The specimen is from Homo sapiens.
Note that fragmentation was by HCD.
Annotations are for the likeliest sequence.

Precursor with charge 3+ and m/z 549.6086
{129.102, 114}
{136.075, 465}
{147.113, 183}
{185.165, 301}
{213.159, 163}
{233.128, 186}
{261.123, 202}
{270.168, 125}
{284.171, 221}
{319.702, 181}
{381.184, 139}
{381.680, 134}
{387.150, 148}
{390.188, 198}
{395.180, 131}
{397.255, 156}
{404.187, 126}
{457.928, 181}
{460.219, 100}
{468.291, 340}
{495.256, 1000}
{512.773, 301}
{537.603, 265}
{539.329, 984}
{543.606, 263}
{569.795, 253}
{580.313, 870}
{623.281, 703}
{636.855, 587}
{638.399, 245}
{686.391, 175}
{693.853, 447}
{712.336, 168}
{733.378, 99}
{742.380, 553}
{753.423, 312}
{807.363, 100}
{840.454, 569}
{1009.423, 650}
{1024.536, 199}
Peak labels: 147.113 -> y1, 284.171 -> y2, 397.255 -> y3, 468.291 -> y4, 539.329 -> y5, 270.168 -> y5 2+, 638.399 -> y6, 319.702 -> y6 2+, 753.423 -> y7, 840.454 -> y8, 1024.536 -> y10, 512.773 -> y10 2+, 569.795 -> y11 2+, 693.853 -> y13 2+, 742.380 -> y14 2+, 495.256 -> y14 3+, 261.123 -> b2, 623.281 -> b5, 807.363 -> b7, 1009.423 -> b9, 129.102 -> y1-H2O, 733.378 -> y14-H2O 2+, 233.128 -> a2, 543.606 -> p-H2O 3+, 387.150 -> PSSD internal, 460.219 -> PTFN internal, 136.075 -> imm(Y)
Best match: YPTFNPSSDVAALHK, 99%
Modifications: none | Mass error: -3.7 ppm | Explained intensity: 73% | From protein: Annexin A1 (ANXA1, P04083) | Location: 39-53 | Protein's organism: Homo sapiens | Precursor neutral mass: 1645.804 Da